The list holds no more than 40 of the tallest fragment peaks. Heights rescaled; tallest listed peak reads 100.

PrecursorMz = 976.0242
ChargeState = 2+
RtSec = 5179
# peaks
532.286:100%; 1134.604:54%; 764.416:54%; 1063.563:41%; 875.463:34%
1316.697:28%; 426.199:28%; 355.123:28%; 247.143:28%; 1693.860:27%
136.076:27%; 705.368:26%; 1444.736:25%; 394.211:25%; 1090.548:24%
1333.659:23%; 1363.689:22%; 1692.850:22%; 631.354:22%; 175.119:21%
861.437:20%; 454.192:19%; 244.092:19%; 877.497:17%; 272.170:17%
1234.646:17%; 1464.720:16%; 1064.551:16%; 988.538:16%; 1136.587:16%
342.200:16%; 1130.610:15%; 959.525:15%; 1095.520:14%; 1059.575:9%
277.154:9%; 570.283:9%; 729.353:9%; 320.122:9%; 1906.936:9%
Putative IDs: {"FVFLGAGEAAIGIADLC(cam)VK": 0.99}
PTMs: carbamidomethylation on C17; Formula: C90H143N21O25S; Precursor error: +2.8 ppm; Intensity explained: 22%; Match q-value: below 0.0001; Residues the ladder does not order: F1-V2, G5-A6, G7-E8, G12-I13, A14-K19
Peak labels: {"247.143": "b2", "394.211": "b3", "705.368": "y6", "875.463": "y8", "988.538": "y9", "1059.575": "y10", "1130.610": "y11", "1316.697": "y13", "1444.736": "y15"}

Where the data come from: The origin of the sample is Nasonia vitripennis. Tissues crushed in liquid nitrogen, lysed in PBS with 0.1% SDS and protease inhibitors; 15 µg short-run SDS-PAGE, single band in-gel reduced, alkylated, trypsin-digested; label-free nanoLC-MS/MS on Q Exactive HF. Enzymatic digestion was performed using trypsin. For these measurements the instrument was Q Exactive HF.